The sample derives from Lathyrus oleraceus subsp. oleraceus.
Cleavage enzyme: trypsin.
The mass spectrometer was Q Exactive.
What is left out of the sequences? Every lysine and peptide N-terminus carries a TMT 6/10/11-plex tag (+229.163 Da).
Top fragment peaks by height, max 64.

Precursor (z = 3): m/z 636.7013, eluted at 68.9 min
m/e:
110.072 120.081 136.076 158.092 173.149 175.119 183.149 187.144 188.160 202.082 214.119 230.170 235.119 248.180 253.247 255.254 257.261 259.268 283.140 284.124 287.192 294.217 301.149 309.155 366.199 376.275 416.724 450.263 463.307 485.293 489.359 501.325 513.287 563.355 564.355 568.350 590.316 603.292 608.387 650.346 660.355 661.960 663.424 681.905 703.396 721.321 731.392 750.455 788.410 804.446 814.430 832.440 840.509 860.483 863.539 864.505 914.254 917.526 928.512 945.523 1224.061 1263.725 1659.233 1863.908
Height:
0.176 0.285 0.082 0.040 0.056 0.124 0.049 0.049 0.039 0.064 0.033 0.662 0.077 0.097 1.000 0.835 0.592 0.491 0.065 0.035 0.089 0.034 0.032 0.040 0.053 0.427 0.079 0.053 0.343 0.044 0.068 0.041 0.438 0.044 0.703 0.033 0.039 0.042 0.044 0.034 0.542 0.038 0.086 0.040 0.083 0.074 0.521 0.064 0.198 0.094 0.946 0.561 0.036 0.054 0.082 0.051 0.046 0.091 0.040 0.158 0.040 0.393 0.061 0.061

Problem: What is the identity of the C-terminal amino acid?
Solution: That is lysine (K).

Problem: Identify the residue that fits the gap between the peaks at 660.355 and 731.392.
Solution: The spacing of 71.037 matches alanine (A), whose residue mass is 71.037.

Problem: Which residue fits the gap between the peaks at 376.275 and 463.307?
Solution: Gap of 87.032 observed, consistent with residue mass 87.032 for serine (S).

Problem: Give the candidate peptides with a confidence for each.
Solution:
1) GPEFATIVNSVTSK (confidence 0.99)

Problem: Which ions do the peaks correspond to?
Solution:
376.275,y1
463.307,y2
564.355,y3
663.424,y4
750.455,y5
864.505,y6
287.192,b1
513.287,b3
660.355,b4
731.392,b5
832.440,b6
945.523,b7
814.430,b6-H2O
485.293,a3
703.396,a5
804.446,a6
917.526,a7
202.082,internal-NS
214.119,internal-VN
283.140,internal-VNS-H2O
301.149,internal-VNS
120.081,imm F
230.170,cleaved tag

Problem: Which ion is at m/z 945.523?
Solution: The signal at m/z 945.523 is annotated b7: the first 7 residues (GPEFATI), charge 1+.

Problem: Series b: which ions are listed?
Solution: b1, b3, b4, b5, b6 and b7.

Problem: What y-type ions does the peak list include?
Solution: y1, y2, y3, y4, y5 and y6.

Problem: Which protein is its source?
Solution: Triosephosphate isomerase, chloroplastic (KIW84_031555, A0A9D5B0R7, Pisum sativum), residues 294 to 307.